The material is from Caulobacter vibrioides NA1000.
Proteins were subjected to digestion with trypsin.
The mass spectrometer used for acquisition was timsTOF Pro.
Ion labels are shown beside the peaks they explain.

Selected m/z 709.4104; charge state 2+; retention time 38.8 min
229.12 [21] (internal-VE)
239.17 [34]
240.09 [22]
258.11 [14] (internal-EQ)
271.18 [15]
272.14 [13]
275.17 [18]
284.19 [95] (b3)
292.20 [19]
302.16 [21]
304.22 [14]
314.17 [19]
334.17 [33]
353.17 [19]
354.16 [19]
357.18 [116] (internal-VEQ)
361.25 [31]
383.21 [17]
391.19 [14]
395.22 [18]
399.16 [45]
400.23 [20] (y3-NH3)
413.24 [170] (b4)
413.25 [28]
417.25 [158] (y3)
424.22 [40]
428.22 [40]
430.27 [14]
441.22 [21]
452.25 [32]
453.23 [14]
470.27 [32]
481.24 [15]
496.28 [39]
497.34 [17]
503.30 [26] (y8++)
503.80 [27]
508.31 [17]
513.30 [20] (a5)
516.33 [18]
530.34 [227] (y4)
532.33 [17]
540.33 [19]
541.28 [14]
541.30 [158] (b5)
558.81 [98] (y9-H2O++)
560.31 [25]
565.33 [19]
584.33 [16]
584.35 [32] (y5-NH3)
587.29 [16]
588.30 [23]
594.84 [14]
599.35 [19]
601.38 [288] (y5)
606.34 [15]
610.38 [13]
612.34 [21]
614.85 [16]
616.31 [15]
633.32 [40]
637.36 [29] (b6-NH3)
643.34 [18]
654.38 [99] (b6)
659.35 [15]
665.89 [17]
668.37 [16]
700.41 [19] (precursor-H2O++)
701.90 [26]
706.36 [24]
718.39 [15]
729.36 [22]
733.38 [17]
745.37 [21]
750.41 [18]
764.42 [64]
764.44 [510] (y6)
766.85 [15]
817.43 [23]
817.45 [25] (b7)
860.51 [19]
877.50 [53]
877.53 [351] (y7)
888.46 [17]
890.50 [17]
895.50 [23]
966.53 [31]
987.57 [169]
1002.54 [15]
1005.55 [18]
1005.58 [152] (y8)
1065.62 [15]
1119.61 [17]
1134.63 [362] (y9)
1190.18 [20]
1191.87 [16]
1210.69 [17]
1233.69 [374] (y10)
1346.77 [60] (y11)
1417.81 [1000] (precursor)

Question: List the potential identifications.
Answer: ALVEQLYAINKR (confidence 0.99)

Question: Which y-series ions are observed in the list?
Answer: y3, y4, y5, y6, y7, y8, y9, y10 and y11.